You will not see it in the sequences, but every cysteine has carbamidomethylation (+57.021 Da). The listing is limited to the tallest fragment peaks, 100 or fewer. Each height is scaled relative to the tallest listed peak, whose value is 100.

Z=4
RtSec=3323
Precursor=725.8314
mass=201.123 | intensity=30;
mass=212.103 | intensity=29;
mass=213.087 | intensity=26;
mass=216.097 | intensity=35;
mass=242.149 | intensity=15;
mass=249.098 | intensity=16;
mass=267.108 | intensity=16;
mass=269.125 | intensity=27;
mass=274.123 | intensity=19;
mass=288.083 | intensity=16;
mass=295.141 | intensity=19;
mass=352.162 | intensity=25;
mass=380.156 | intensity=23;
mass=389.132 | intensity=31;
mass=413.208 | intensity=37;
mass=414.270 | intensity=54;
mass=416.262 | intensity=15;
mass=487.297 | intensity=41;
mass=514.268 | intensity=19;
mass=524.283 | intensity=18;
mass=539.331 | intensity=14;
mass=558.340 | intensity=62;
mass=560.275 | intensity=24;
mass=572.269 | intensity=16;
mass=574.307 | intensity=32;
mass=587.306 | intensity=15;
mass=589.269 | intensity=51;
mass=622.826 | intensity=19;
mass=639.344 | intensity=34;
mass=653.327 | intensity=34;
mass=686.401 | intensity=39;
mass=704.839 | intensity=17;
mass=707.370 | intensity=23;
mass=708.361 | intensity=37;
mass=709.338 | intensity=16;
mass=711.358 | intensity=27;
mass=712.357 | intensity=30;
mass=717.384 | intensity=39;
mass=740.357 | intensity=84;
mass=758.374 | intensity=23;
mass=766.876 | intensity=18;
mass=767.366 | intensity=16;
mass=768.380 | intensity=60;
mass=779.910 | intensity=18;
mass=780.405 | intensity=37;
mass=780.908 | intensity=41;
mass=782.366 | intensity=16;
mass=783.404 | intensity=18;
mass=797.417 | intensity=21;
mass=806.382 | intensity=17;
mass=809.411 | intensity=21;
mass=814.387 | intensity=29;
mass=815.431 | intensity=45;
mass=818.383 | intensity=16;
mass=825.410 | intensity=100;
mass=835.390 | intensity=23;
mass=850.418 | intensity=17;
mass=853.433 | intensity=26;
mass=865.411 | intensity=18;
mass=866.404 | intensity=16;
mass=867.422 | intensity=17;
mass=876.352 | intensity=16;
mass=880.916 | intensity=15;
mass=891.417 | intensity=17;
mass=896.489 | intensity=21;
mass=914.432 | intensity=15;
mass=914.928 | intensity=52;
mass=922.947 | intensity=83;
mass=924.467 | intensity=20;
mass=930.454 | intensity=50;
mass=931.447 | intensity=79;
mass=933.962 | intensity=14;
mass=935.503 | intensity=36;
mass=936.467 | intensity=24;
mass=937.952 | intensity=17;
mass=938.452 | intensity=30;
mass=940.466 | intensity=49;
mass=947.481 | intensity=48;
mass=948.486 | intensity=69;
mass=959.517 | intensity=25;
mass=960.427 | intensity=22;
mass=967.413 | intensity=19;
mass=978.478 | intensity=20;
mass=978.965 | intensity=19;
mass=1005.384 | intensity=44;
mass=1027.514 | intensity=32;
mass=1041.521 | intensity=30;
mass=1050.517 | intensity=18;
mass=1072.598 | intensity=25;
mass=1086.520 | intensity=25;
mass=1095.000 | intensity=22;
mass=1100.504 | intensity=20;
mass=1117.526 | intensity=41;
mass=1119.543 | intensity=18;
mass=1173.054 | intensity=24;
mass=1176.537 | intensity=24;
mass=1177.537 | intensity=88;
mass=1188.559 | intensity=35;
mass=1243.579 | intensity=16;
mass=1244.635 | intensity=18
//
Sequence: GPN(deam)GASAGVAAQHSQCFAAWYGHCPGLK 70% or GPNGASAGVAAQHSQCFAAWYGHCPGLK at M+1 10%
Protein match: Pyruvate dehydrogenase E1 component subunit beta, mitochondrial (PDHB, P11177)
Precursor neutral mass: 2899.296 Da
Labelled peaks, assuming the first:
| m/z | ion |
|---|---|
| 414.270 | y4 |
| 574.307 | y5 +C |
| 711.358 | y6 +H |
| 768.380 | y7 +G |
| 931.447 | y8 +Y |
| 1117.526 | y9 +W |
| 1188.559 | y10 +A |
| 1095.000 | y19^2+ |
| 1173.054 | y21^2+ +GV |
| 782.366 | y21^3+ |
| 914.432 | y8-NH3 |
| 1100.504 | y9-NH3 |
| 1243.579 | y23-NH3^2+ |
| 380.156 | b5-H2O |

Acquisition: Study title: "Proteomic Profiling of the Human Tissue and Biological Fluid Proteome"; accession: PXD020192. Biological source: Homo sapiens. Cleavage enzyme: trypsin. Peptides were fragmented with HCD and the spectra were recorded on Q Exactive HF.